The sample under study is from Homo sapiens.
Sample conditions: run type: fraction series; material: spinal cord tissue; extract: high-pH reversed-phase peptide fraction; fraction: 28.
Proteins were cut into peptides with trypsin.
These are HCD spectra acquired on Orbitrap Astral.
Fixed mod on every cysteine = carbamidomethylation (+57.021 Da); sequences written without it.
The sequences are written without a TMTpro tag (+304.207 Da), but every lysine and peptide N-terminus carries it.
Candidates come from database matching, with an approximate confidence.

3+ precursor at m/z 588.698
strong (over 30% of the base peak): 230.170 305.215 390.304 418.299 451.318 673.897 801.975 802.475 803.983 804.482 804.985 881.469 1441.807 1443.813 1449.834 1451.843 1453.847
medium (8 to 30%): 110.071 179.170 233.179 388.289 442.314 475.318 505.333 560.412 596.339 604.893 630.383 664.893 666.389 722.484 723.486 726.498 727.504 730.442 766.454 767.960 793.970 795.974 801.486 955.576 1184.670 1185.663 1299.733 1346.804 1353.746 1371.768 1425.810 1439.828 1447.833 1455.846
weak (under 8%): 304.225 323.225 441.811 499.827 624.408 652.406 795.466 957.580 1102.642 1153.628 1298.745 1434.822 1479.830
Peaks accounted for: 418.299 [b1]; 305.215 [whole tag]; 673.897 [y6++]; 881.469 [b5]; 390.304 [a1]; 451.318 [y1]; 442.314 [y2++]; 766.454 [b4]; 505.333 [b2]; 664.893 [y6-H2O++]; 630.383 [y5++]; 1346.804 [y6]; 624.408 [a3]; 652.406 [b3]; 499.827 [y3++]
Peptide: ISFNDKK (confident)
Mods: only the fixed ones
Molecular formula: C62[13C]21H137N13[15N]6O21
Share of listed intensity explained: 25%
Peptide ends: one end was not made by the enzyme
Order not shown by the fragments: none